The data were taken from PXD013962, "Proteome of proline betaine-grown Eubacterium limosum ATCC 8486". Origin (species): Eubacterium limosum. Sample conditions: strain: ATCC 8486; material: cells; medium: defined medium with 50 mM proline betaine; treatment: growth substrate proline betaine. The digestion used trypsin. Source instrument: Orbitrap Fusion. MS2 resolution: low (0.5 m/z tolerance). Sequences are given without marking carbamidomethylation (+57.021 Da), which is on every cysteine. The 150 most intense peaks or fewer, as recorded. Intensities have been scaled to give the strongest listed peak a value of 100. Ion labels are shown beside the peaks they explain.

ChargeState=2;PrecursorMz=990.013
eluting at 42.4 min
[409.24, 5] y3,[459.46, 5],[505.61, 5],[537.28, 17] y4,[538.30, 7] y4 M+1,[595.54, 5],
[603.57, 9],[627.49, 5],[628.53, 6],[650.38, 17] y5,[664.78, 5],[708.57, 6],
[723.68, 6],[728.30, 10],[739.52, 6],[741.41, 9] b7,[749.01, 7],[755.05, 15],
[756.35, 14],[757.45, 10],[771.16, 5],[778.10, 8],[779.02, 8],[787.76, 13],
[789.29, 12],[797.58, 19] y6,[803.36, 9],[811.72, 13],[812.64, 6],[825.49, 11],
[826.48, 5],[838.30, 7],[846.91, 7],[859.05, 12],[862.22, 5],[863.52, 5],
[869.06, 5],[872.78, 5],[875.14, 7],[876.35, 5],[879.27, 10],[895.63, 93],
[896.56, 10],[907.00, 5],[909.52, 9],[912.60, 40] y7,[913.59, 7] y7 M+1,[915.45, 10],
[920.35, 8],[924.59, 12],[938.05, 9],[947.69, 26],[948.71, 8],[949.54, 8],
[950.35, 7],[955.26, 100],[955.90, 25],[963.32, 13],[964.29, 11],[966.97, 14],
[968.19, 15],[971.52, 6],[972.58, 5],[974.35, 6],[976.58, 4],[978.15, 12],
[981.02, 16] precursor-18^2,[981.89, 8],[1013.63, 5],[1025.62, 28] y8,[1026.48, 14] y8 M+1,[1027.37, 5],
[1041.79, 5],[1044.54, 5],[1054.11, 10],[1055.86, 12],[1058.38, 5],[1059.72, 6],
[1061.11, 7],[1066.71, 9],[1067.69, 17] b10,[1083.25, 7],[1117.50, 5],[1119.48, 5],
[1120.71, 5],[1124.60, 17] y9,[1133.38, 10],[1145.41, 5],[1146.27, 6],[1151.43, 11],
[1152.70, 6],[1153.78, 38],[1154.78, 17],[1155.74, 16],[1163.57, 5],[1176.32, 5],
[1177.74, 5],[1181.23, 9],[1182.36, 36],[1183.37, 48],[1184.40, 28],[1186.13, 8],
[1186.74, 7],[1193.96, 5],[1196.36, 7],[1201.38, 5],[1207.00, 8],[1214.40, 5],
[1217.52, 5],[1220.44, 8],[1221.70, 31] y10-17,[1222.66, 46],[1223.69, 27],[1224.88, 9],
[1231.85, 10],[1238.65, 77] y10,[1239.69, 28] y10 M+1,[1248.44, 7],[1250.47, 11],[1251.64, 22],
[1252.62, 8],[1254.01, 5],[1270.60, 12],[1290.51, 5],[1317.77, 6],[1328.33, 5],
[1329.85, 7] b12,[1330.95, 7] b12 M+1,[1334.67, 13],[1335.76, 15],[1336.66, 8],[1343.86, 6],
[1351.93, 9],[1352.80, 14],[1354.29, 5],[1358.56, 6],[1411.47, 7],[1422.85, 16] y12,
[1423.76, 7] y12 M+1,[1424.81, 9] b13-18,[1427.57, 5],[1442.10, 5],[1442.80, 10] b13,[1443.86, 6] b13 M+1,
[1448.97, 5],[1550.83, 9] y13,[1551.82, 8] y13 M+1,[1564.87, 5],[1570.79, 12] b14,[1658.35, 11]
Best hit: LEGEQAINVLDFLQSFR, probability 99%
Modified residues: none
Elemental formula: C89H139N23O28
Intensity explained: 24%
Backbone bonds with an ion: 10 of 16
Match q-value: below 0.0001
Observed mass: 1978.011 Da